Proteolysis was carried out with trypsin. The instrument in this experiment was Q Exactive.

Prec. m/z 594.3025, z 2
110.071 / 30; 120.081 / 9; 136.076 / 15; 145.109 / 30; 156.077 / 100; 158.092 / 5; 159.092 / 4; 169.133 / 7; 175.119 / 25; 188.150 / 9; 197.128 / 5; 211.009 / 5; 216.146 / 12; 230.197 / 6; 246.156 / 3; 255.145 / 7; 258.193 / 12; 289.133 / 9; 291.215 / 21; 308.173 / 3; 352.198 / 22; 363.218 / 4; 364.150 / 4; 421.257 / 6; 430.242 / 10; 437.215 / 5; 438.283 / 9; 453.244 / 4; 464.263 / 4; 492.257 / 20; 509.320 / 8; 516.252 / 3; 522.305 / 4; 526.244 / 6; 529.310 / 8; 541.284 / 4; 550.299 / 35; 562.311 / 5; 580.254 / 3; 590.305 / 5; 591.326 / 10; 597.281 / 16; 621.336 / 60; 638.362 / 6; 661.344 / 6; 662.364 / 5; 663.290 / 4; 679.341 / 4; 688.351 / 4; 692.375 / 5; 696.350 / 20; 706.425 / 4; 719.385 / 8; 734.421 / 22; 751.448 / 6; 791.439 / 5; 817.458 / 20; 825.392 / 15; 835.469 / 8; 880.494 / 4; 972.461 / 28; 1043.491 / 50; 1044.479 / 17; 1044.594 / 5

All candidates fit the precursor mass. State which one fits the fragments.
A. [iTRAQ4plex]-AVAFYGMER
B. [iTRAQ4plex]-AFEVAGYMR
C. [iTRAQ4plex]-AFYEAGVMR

Option B: [iTRAQ4plex]-AFEVAGYMR. Matched b and y ions: 3 for A, 12 for B and 5 for C.

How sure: near certain
Ion assignments: whole tag at 145.109, y8 at 972.461, y1 at 175.119, b3 at 492.257, y6 at 696.350, y5 at 597.281, immonium Y at 136.076, y7 at 825.392, b1 at 216.146, b4 at 591.326, y2-NH3 at 289.133, a1 at 188.150, immonium F at 120.081, b6 at 719.385, y4 at 526.244, y1-NH3 at 158.092, b5 at 662.364, a3 at 464.263, b2 at 363.218, y5-NH3 at 580.254